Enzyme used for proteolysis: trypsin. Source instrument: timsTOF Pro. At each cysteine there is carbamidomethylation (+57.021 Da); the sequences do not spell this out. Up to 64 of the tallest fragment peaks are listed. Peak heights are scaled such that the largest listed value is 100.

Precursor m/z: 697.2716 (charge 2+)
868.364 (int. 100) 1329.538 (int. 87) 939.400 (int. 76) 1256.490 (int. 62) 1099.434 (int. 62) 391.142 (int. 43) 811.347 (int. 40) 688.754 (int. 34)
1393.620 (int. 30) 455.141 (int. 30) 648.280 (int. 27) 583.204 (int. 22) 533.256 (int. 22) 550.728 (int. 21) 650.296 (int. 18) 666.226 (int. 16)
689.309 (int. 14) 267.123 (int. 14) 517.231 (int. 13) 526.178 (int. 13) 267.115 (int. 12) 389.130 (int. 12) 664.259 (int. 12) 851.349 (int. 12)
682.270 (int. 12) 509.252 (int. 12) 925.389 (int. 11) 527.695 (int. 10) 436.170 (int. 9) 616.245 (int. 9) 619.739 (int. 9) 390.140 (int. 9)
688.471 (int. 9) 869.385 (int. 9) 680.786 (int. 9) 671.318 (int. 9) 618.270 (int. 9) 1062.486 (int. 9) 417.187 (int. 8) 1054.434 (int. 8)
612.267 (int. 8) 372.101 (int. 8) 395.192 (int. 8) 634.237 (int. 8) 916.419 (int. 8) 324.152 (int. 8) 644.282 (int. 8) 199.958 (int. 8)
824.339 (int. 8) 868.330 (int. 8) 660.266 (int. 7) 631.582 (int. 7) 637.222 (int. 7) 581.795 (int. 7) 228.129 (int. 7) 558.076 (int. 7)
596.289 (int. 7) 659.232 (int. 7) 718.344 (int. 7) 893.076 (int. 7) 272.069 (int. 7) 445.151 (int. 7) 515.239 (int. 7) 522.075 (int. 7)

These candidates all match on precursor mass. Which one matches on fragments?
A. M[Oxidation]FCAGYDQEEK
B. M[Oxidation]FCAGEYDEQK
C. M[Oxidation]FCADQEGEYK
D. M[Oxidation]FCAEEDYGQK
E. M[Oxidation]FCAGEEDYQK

Final answer: A, M[Oxidation]FCAGYDQEEK.

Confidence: 99%
Identified fragments: 868.36 (y7) | 939.40 (y8) | 1099.43 (y9) | 391.14 (b3-CH4SO) | 811.35 (y6) | 688.75 (precursor-NH3^2) | 455.14 (b3) | 648.28 (y5) | 583.20 (b5) | 533.26 (y4) | 526.18 (b4) | 267.12 (a2) | 851.35 (y7-NH3) | 515.24 (y4-H2O)